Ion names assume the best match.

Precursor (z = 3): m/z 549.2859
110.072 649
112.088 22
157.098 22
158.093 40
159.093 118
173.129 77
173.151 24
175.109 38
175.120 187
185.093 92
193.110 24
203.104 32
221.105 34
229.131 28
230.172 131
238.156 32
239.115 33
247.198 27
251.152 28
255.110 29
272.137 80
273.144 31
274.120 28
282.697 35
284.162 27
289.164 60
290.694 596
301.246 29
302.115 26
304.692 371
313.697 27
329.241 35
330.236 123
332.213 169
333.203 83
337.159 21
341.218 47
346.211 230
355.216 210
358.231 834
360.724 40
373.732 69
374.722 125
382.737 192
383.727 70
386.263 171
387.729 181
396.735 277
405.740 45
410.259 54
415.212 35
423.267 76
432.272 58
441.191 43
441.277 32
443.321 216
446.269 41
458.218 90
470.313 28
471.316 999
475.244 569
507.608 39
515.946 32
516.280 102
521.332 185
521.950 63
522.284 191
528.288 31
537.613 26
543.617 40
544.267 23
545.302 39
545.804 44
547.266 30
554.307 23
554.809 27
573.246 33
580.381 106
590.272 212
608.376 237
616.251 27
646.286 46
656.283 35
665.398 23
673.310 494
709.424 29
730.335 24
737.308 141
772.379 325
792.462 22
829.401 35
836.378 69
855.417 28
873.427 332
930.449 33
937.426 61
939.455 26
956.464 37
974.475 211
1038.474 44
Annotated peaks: 175.120 y(1); 289.164 y(2); 475.244 y(3); 590.272 y(4); 737.308 y(5); 836.378 y(6); 937.426 y(7); 1038.474 y(8); 358.231 b(1); 471.316 b(2); 608.376 b(3); 304.692 b(3)(2+); 709.424 b(4); 355.216 b(4)(2+); 405.740 b(5)(2+); 158.093 y(1)-NH3; 272.137 y(2)-NH3; 458.218 y(3)-NH3; 573.246 y(4)-NH3; 673.310 y(5)-CH4SO; 772.379 y(6)-CH4SO; 873.427 y(7)-CH4SO; 974.475 y(8)-CH4SO; 346.211 b(4)-H2O(2+); 792.462 b(5)-H2O; 396.735 b(5)-H2O(2+); 446.269 b(6)-H2O(2+); 330.236 a(1); 443.321 a(2); 580.381 a(3); 175.109 int TT-CO; 185.093 int TT-H2O; 203.104 int TT; 221.105 int HT-H2O; 239.115 int HT; 251.152 int IH; 274.120 int DW-CO; 302.115 int DW; 110.072 imm H; 112.088 imm R-NH3; 159.093 imm W; 230.172 cleaved tag
Peptide call: (+229.16)-QIHTTVM(+15.99)DWNR
Certainty: very high
PTMs: a TMT 6/10/11-plex tag on the N-terminus and oxidation on M7; Formula: C68[13C]4H113N20[15N]O21S; Calculated monoisotopic mass: 1644.8245 Da; Explained intensity: 68%; Source protein: Radical SAM domain protein (Dhaf_3350, B8G2L8); Neutral mass: 1644.836 Da

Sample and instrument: Origin (species): Desulfitobacterium hafniense DCB-2. Protein cleavage by trypsin. Instrument: Orbitrap Fusion Lumos (fragmentation by HCD).